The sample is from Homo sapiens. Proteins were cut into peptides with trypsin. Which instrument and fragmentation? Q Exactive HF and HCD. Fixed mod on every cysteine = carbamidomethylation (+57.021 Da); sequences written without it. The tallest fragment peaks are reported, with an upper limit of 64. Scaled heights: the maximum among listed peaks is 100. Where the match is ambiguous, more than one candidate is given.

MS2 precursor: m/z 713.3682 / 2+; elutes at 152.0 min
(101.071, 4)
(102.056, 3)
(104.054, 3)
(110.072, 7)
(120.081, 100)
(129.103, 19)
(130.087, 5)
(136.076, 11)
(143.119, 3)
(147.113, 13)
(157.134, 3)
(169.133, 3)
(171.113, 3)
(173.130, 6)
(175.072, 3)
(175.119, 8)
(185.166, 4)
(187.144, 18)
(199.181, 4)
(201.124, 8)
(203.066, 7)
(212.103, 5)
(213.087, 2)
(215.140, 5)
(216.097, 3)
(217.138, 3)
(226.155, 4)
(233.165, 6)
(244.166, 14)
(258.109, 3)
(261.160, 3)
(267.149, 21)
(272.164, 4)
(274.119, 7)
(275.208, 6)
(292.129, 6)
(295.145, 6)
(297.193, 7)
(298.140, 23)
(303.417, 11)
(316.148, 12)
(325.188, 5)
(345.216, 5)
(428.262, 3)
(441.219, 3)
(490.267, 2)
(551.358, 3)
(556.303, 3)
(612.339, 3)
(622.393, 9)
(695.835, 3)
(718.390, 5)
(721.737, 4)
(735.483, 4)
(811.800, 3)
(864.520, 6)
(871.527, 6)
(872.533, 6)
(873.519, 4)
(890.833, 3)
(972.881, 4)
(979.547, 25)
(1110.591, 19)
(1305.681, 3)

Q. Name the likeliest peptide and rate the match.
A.
1. DSLMDEISFLKK: confident, 99%

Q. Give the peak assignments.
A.
immonium E	102.056
immonium M	104.054
immonium F	120.081
y1-H2O+	129.103
y1-NH3+	130.087
y1+	147.113
int SL-CO	173.130
a2+	175.072
int SL	201.124
b2+	203.066
int FL-CO	233.165
int FL	261.160
y2+	275.208
b3-H2O+	298.140
b3+	316.148
y10++	612.339
y5+	622.393
y6+	735.483
y7+	864.520
y8+	979.547
y9+	1110.591